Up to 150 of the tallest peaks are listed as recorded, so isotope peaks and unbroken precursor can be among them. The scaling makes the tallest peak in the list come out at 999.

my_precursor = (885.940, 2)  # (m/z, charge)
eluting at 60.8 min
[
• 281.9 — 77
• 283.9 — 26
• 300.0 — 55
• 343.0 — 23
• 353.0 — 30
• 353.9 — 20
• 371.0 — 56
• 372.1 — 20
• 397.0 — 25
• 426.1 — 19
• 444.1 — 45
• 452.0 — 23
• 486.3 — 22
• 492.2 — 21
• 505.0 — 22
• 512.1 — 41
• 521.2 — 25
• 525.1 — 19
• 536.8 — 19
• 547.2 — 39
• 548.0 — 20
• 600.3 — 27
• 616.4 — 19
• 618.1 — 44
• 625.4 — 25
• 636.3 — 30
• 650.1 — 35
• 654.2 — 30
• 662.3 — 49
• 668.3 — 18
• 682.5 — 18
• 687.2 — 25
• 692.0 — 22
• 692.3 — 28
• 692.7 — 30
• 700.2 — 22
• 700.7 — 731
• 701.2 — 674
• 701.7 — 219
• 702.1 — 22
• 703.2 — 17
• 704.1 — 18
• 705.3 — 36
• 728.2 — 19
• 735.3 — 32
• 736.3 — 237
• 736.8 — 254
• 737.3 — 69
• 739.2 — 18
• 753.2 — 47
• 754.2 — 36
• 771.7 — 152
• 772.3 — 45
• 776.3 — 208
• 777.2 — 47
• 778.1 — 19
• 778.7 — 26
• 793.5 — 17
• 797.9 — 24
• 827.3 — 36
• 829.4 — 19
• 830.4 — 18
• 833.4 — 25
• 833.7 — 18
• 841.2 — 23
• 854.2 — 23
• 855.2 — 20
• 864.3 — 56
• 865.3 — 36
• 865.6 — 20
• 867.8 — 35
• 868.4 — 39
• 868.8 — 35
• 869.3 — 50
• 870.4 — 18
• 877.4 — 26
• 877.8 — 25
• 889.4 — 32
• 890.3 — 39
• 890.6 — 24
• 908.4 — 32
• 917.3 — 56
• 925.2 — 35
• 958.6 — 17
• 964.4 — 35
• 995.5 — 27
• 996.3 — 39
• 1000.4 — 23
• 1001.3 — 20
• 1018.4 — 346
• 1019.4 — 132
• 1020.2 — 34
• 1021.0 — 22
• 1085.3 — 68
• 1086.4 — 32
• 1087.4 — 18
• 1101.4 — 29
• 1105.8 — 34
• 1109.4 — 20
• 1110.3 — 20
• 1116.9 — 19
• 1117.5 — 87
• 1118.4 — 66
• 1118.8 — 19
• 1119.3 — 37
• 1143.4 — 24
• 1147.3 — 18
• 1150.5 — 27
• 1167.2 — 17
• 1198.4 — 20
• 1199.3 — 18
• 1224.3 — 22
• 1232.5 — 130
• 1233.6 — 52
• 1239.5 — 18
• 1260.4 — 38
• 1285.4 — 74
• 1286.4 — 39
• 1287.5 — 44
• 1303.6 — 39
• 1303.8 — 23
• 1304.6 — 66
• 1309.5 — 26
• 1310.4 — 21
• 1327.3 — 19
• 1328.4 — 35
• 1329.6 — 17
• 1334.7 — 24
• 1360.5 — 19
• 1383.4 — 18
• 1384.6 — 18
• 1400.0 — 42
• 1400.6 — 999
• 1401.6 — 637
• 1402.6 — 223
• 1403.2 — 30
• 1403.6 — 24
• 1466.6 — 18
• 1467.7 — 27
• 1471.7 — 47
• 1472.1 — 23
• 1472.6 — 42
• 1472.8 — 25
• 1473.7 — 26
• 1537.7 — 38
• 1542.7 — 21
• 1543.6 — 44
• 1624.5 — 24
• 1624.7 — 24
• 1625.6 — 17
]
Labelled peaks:
  547.2 y5
  662.3 y6
  776.3 y7
  889.4 y8
  1018.4 y9
  1117.5 y10
  1232.5 y11
  1303.6 y12
  1400.6 y13
  700.7 y13^2
  1471.7 y14
  736.8 y14^2
  1542.7 y15
  771.7 y15^2
  300.0 b3
  371.0 b4
  654.2 b7
  753.2 b8
  995.5 b10
  1466.6 b14
  1537.7 b15
  1000.4 y9-18
  353.0 b4-18
  521.2 b6-18
  636.3 b7-18
  735.3 b8-18
  864.3 b9-18
  343.0 a4
  372.1 b4 iso1
  777.2 y7 iso1
  865.3 b9-18 iso1
  1019.4 y9 iso1
  1118.4 y10 iso1
  1233.6 y11 iso1
  1401.6 y13 iso1
Top hit: EVAAPADVEINDELASK
Confidence: confident, 99%
PTMs: none | Explained intensity: 51% | Measured neutral mass: 1769.865 Da | Order not shown by the fragments: E1-V2, E13-L14, S16-K17

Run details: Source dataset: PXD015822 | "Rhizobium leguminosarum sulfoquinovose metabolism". Taxon: Rhizobium cf. leguminosarum. Sample details: material: whole cell lysate; treatment: sulfoquinovose. Proteolysis: trypsin. Measured on LTQ Orbitrap Elite (CID). MS2 resolution: low (0.5 m/z tolerance).